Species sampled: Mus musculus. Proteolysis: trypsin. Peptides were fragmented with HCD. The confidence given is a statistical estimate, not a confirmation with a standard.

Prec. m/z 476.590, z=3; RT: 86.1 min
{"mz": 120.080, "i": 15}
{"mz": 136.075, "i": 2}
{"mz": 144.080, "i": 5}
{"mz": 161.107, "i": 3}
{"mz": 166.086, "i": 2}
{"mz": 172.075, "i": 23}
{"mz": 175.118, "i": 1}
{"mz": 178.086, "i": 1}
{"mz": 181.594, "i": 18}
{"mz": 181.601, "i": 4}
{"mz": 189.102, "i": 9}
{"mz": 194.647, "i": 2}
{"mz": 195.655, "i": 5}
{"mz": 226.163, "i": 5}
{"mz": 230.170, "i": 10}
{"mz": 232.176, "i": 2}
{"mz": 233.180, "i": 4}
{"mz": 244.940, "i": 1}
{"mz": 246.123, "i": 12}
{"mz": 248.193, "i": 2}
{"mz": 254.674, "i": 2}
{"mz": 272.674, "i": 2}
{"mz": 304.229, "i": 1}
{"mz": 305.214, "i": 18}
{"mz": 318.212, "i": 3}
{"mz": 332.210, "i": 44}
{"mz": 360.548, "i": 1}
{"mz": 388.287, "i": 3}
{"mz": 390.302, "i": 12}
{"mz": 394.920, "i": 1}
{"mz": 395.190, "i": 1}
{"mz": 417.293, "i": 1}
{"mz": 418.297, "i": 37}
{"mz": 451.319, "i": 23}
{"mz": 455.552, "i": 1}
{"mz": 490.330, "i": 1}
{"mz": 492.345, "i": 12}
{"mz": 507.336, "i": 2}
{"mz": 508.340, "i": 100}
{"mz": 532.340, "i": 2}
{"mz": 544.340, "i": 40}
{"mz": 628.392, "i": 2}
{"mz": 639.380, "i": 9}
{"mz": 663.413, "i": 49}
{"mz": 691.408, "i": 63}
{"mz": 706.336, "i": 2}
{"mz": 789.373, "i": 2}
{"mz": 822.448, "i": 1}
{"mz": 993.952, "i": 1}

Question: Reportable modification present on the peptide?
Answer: Yes. The peptide carries the following: a TMTpro tag on the N-terminus, phosphorylation on S3 and a TMTpro tag on K7.

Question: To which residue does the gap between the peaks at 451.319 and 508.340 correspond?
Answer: A difference of 57.021 is observed; it matches glycine (G), residue mass 57.021.

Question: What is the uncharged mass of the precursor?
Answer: Result 1426.748 Da; calc: (m/z − 1.00728) × 3.

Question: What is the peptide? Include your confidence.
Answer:
- [TMTpro]-IGS[Phospho]FMGK[TMTpro], secure, 98%

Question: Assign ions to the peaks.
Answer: imm F (120.080) | y(1)++ (226.163) | y(2)++ (254.674) | intact tag (305.214) | a(1) (390.302) | b(1) (418.297) | y(1) (451.319) | y(2)-H2O (490.330) | y(2) (508.340) | b(3)-H3PO4 (544.340) | y(3) (639.380) | b(4)-H3PO4 (691.408) | b(5)-H3PO4 (822.448)

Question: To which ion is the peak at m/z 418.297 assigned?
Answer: For m/z 418.297, the assignment is b(1): the first residue (I), charge 1+.

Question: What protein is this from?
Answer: Uroplakin-3b (Upk3b, Q80YF6), residues 238 to 244.

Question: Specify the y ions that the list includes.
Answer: y1, y2 and y3.

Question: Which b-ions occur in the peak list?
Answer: b1.